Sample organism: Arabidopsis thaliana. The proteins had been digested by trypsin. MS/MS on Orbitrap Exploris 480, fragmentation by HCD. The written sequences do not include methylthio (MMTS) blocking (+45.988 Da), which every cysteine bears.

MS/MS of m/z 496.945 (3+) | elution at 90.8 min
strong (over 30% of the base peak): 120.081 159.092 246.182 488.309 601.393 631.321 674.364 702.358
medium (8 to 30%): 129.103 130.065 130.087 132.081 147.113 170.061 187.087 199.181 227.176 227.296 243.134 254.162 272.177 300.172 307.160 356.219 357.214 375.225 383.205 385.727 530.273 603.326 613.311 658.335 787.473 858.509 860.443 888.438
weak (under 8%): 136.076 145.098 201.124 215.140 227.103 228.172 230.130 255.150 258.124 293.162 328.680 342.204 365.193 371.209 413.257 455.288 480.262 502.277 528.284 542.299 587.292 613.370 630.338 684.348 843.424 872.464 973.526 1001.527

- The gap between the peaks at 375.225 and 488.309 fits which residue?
  With a residue mass of 113.084, leucine or isoleucine (L/I) matches the gap of 113.084.

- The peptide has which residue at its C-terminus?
  K, lysine.

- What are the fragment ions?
  147.113 is y1, 246.182 is y2, 375.225 is y3, 488.309 is y4, 601.393 is y5, 787.473 is y6, 858.509 is y7, 254.162 is b2, 383.205 is b3, 530.273 is b4, 631.321 is b5, 702.358 is b6, 888.438 is b7, 1001.527 is b8, 129.103 is y1-H2O, 130.087 is y1-NH3, 228.172 is y2-H2O, 357.214 is y3-H2O, 385.727 is y6-NH3^2, 365.193 is b3-H2O, 613.311 is b5-H2O, 307.160 is b5-H2O^2, 684.348 is b6-H2O, 502.277 is a4, 603.326 is a5, 674.364 is a6, 860.443 is a7, 973.526 is a8, 199.181 is int(LL-CO), 215.140 is int(LE-CO), 227.103 is int(PE), 227.176 is int(LL), 230.130 is int(AW-CO), 243.134 is int(LE), 258.124 is int(AW), 272.177 is int(WL-CO), 300.172 is int(WL), 342.204 is int(LEV), 356.219 is int(LLE), 371.209 is int(AWL), 413.257 is int(WLL), 455.288 is int(LLEV), 542.299 is int(WLLE), 120.081 is imm F, 159.092 is imm W

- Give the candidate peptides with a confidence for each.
  * RPEFTAWLLEVK	99%

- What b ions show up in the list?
  b2, b3, b4, b5, b6, b7 and b8.

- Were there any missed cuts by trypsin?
  None.

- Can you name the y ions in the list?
  y1, y2, y3, y4, y5, y6 and y7.

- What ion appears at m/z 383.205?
  Identity of m/z 383.205: b3 - the first 3 residues (RPE), charge 1+.